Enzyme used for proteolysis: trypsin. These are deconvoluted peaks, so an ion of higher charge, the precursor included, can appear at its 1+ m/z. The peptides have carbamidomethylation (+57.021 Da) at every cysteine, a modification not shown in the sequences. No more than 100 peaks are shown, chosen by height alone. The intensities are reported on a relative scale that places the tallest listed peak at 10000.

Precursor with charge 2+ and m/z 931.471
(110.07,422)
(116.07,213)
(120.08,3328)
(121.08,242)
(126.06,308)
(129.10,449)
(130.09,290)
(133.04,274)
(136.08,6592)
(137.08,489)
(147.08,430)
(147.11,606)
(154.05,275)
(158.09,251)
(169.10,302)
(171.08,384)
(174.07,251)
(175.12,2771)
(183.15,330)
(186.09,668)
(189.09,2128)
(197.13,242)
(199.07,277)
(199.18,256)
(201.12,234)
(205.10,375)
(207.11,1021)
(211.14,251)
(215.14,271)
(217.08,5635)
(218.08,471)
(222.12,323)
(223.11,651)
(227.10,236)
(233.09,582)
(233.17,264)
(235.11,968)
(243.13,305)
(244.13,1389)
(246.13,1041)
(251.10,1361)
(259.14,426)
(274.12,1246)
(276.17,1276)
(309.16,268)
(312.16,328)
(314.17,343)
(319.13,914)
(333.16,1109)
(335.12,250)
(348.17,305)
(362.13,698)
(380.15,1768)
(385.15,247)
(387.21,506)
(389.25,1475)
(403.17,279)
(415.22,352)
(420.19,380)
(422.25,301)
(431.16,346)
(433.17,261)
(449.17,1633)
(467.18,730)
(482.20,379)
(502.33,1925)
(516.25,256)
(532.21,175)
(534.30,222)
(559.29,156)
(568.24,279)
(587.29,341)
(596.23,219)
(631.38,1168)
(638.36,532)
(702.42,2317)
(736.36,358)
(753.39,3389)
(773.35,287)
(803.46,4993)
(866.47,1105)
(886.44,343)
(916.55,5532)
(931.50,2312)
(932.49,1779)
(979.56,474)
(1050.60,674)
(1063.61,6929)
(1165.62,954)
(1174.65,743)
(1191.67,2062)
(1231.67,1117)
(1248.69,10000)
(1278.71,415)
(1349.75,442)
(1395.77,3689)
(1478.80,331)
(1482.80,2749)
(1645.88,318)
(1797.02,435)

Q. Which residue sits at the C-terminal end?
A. R, arginine.

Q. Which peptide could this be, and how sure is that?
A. SEYSFGQFLTAEILTR
Posterior probability: 0.99

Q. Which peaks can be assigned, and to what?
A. 120.08 = imm. F, 121.08 = imm. F isotope, 136.08 = imm. Y, 137.08 = imm. Y isotope, 158.09 = y1-NH3, 175.12 = y1, 186.09 = int GQ, 189.09 = a2, 197.13 = int LT-H2O, 199.07 = b2-H2O, 205.10 = int FG, 207.11 = int SF-CO, 215.14 = int LT, 217.08 = b2, 218.08 = b2 isotope, 223.11 = int YS-CO, 233.09 = int YS-H2O, 235.11 = int SF, 243.13 = int EI, 251.10 = int YS, 259.14 = y2-NH3, 276.17 = y2, 314.17 = int AEI, 333.16 = int FGQ, 362.13 = b3-H2O, 380.15 = b3, 389.25 = y3, 415.22 = int LTAE, 420.19 = int SFGQ, 449.17 = b4-H2O, 467.18 = b4, 502.33 = y4, 596.23 = b5-H2O, 631.38 = y5, 702.42 = y6, 803.46 = y7, 916.55 = y8, 1063.61 = y9, 1174.65 = y10-NH3, 1191.67 = y10, 1231.67 = y11-NH3, 1248.69 = y11, 1395.77 = y12, 1482.80 = y13

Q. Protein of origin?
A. TEP1-F (LOC118278831, A0A9R0DS59, Spodoptera frugiperda), residues 425 to 440 (not unique: other genes encoding it, 1).

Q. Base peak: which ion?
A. The ion y11 gives the peak at m/z 1248.69; it corresponds to the last 11 residues (GQFLTAEILTR), charge 1+.

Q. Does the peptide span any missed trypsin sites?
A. No.

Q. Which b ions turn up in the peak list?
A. b2, b3 and b4.